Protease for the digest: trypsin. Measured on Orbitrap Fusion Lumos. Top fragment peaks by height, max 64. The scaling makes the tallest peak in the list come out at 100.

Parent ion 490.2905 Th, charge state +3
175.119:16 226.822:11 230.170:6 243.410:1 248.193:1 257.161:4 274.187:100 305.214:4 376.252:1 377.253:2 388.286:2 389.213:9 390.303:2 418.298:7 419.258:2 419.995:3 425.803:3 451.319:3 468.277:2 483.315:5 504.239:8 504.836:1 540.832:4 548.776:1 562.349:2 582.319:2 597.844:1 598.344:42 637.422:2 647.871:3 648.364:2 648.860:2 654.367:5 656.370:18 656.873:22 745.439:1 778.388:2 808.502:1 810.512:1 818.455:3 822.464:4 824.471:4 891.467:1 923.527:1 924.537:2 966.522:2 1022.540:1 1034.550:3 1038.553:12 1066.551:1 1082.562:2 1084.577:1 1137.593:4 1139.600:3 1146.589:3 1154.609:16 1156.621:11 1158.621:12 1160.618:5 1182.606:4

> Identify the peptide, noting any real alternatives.
[+304.2071]-IK[+304.2071]DDDVR, near certain

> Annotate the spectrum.
| m/z | ion |
|---|---|
| 175.119 | y1 |
| 274.187 | y2 |
| 389.213 | y3 |
| 504.239 | y4 |
| 418.298 | b1 |
| 425.803 | b2^2+ |
| 483.315 | b3^2+ |
| 540.832 | b4^2+ |
| 598.344 | b5^2+ |
| 647.871 | b6^2+ |
| 257.161 | y2-17 |
| 1034.550 | y6-17 |
| 390.303 | a1 |
| 778.388 | internal K[+304.2071]DDD |
| 305.214 | whole tag |